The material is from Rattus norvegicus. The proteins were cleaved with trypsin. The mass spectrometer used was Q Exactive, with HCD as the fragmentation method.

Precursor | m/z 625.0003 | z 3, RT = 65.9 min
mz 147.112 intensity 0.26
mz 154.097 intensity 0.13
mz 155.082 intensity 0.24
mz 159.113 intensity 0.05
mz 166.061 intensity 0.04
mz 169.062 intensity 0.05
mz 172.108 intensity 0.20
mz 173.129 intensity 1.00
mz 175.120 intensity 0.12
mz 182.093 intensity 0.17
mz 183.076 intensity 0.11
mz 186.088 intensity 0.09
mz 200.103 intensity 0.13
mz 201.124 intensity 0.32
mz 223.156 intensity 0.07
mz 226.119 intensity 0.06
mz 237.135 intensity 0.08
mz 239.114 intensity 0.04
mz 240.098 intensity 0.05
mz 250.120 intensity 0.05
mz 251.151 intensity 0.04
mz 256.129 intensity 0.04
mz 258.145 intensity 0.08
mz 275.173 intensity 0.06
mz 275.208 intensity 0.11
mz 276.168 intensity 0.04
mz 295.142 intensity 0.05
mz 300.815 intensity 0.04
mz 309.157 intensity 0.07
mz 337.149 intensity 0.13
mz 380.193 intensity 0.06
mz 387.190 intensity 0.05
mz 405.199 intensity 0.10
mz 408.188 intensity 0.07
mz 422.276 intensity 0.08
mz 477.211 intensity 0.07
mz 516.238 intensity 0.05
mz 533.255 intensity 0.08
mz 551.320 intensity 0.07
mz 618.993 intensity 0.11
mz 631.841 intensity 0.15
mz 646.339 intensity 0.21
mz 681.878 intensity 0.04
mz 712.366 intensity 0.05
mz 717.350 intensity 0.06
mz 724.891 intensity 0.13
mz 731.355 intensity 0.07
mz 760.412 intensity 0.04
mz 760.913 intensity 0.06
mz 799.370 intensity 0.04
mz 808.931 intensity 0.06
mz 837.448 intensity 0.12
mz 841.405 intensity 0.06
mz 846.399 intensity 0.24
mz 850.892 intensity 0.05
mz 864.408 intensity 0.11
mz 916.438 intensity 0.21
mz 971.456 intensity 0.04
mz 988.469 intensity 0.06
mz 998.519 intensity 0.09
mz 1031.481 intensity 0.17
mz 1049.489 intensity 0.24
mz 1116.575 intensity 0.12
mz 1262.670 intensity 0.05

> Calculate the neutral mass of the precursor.
Evaluating 3 × (m/z − 1.00728) gives 1871.979 Da.

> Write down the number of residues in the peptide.
Its length is 17 residues.

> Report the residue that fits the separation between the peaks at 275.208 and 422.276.
gap=147.068; residue=phenylalanine (F); residue mass=147.068

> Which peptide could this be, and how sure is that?
QAGPASVPLRTEDEFKK (near certain)

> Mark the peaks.
y(1)	147.112
a(2)	172.108
b(2)-H2O	182.093
y(10)^2+	631.841
y(12)^2+	724.891
b(2)	200.103
b(4)-NH3	337.149
y(15)^2+	837.448
b(2)-NH3	183.076
p-H2O^3+	618.993
y(2)	275.208
y(3)	422.276
ASV internal	258.145
b(5)-NH3	408.188
y(4)	551.320
b(14)-H2O^2+	717.350
y(14)^2+	808.931
AGP internal	226.119
y(13)^2+ M+1	760.913
y(10)	1262.670
PLRTED internal	712.366
b(3)-NH3	240.098
b(3)-H2O	239.114
PAS internal	256.129
y(13)^2+	760.412

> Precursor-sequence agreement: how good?
The expected m/z is 624.9987, making the error +2.6 ppm.

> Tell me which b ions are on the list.
b2.